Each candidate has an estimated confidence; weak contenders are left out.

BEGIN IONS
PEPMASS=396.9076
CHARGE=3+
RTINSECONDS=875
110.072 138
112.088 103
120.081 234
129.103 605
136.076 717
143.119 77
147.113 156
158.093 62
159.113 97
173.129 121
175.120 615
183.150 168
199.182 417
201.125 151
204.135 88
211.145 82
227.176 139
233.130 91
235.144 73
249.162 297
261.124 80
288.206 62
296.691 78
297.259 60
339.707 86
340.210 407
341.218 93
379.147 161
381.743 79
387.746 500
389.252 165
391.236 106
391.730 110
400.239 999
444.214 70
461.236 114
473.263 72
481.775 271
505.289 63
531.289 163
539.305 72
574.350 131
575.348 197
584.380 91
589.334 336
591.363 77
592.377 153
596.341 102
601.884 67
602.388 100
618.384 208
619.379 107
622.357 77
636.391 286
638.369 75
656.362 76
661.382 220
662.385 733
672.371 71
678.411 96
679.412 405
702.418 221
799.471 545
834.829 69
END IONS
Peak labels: 147.113 y1, 204.135 y2, 461.236 y4, 589.334 y5, 702.418 y6, 799.471 y7, 400.239 y7(2+), 481.775 y8(2+), 227.176 b2, 129.103 y1-18, 444.214 y4-17, 391.730 y7-17(2+), 473.263 y8-17(2+), 199.182 a2, 596.341 int PLKQE, 136.076 immonium Y
Proposed sequence: ILYPLKQEGK [0.99]
Calculated mass: 1187.6914 Da | Intensity explained: 39% | Bonds covered: 7 of 9 | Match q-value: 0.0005 | Source protein: Molybdopterin oxidoreductase (DEACI_1719, A0A8S0Y3Z7) | Precursor neutral mass: 1187.701 Da

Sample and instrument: Organism(s): Acididesulfobacillus acetoxydans. Sample conditions: strain: DSM 29876; material: cells; medium: anoxic basal medium with glycerol and yeast extract; time: mid-exponential phase; treatment: sulfate as electron acceptor (20 mM sulfate). For digestion, trypsin was used. The measurements used Orbitrap Exploris 480 as the mass spectrometer and HCD for fragmentation.